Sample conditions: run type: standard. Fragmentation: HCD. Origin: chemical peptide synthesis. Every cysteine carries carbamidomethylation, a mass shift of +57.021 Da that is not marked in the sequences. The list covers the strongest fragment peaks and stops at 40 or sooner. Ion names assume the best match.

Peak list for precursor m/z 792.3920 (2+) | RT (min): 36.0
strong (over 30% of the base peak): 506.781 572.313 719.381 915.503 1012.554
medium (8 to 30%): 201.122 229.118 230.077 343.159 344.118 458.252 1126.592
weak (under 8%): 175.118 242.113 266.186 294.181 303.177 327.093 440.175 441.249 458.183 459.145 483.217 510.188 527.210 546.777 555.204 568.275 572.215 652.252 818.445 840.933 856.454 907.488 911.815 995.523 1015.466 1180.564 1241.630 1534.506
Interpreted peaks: 175.118 y1 +R, 303.177 y2 +Q, 572.313 y5 +PAT, 719.381 y6 +F, 818.445 y7 +V, 915.503 y8 +P, 458.252 y8++, 1012.554 y9 +P, 506.781 y9++, 1126.592 y10 +N, 1241.630 y11 +D, 229.118 b2 +DI, 343.159 b3 +N, 458.183 b4 +D, 1180.564 b11, 995.523 y9-NH3, 440.175 b4-H2O, 555.204 b5-NH3, 652.252 b6-NH3, 201.122 a2, 230.077 int(ND), 294.181 int(PPV), 344.118 int(NDN), 441.249 int(PPVF)
Candidates, best first:
1) DINDNPPVFPATQR (confidence 99%)
Share of listed intensity explained: 88%
Cleavages seen: 11 of 13
Precursor neutral mass: 1582.769 Da